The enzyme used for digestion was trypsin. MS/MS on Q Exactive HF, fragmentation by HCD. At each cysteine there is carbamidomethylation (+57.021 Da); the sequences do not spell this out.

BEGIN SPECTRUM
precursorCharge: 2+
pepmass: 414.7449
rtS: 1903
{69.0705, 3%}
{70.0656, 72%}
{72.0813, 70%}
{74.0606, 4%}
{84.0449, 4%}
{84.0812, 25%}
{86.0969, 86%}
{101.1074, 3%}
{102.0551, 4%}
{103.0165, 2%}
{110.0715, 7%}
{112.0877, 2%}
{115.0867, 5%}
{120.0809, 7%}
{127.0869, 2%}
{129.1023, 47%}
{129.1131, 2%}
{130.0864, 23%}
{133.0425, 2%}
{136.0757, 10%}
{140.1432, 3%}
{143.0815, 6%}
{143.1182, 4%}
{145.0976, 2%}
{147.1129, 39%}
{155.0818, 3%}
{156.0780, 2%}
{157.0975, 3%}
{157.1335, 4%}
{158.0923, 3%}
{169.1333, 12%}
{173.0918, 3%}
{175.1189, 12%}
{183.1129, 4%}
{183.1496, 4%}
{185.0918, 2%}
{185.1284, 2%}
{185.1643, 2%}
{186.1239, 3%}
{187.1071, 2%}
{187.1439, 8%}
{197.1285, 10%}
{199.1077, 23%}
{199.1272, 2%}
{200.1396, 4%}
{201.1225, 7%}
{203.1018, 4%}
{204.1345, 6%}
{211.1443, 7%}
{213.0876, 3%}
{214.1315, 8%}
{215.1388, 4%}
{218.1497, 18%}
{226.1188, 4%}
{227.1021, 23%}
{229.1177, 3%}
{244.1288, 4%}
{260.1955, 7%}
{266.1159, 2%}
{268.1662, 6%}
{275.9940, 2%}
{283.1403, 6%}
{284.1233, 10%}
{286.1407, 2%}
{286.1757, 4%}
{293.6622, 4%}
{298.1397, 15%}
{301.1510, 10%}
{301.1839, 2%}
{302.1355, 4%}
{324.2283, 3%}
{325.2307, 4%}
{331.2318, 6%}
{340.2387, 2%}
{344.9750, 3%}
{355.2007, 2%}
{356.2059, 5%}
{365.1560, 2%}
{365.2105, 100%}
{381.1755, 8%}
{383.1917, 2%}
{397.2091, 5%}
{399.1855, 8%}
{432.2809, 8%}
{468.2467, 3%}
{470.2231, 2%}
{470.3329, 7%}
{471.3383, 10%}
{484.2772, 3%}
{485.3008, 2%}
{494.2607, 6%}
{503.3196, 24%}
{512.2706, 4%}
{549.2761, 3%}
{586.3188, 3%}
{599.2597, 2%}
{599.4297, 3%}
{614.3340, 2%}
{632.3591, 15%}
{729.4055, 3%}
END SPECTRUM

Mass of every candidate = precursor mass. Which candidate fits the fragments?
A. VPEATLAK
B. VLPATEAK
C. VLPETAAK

Best fit: A
In terms of matched b and y ions, the counts are 10 for A, 4 for B and 4 for C.

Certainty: very strong
Interpreted peaks: P immonium 70.0656, V immonium 72.0813, T immonium 74.0606, E-H2O immonium 84.0449, K-NH3 immonium 84.0812, L/I immonium 86.0969, K immonium 101.1074, E immonium 102.0551, y1-H2O 129.1023, y1-NH3 130.0864, AT-CO internal 145.0976, y1 147.1129, AT-H2O internal 155.0818, LA-CO internal 157.1335, a2 169.1333, AT internal 173.0918, LA internal 185.1284, TL-CO internal 187.1439, b2 197.1285, PE-CO internal 199.1077, y2-H2O 200.1396, y2-NH3 201.1225, TL internal 215.1388, y2 218.1497, PE internal 227.1021, ATL-H2O internal 268.1662, EAT-H2O internal 284.1233, ATL internal 286.1757, PEA internal 298.1397, EAT internal 302.1355, y3 331.2318, y7-H2O 2+ 356.2059, y7 2+ 365.2105, b4 397.2091, PEAT internal 399.1855, y4 432.2809, y5 503.3196, PEATL internal 512.2706, y6 632.3591, y7 729.4055